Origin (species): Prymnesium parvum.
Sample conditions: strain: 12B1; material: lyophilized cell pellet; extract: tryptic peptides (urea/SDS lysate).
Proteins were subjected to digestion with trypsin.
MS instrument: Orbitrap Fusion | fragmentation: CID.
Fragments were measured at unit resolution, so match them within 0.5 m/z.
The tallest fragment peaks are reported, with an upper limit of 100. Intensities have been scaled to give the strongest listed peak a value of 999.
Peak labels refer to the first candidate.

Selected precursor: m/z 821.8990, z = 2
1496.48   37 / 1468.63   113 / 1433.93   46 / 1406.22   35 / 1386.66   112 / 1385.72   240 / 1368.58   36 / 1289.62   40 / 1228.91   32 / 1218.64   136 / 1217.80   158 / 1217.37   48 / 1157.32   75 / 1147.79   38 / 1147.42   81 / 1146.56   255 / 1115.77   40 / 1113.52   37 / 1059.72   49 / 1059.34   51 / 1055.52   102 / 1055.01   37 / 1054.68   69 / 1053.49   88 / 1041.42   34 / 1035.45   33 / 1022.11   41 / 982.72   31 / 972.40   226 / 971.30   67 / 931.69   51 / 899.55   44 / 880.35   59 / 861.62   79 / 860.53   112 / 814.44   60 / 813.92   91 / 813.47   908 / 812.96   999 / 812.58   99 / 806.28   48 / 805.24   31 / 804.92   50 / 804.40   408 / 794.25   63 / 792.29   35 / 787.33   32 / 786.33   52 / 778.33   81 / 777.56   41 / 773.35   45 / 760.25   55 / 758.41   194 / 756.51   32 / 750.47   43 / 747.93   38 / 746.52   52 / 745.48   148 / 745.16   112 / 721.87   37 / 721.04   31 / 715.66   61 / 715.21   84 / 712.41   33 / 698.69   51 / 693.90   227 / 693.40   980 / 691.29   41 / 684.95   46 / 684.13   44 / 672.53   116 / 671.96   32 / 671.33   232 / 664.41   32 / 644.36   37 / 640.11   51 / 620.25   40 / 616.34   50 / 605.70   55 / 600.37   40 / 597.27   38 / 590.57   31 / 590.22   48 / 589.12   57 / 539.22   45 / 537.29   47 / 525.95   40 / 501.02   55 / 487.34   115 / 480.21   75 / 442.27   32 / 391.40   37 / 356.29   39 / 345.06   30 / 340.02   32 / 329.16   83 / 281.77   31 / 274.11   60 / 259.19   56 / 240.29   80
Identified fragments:
274.11 y2 +VR
487.34 y5 +AAA
616.34 y6 +E
745.48 y7 +E
860.53 y8 +D
1146.56 y11 +SQA
1217.80 y12 +A
1385.72 y14 +PA
693.40 y14^2+
712.41 b7
1468.63 b15
240.29 b2-18
480.21 b5-17
812.96 prec-18^2+
746.52 y7 iso1
861.62 y8 iso1
1147.42 y11 iso1
1218.64 y12 iso1
1386.66 y14 iso1
Rank 1: EKPAASQADEEAAAVR, 99%
Elemental formula: C67H111N21O27 | Theoretical neutral mass: 1641.7958 Da | Precursor mass error: -7.5 ppm | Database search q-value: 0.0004 | Protein match: PDZ domain-containing protein (AB1Y20_013720, A0AB34IJW3) | Protein's organism: Prymnesium parvum | Observed mass: 1641.783 Da | Residues whose order the peaks leave open: E1-K2, P3-A4, S6-Q7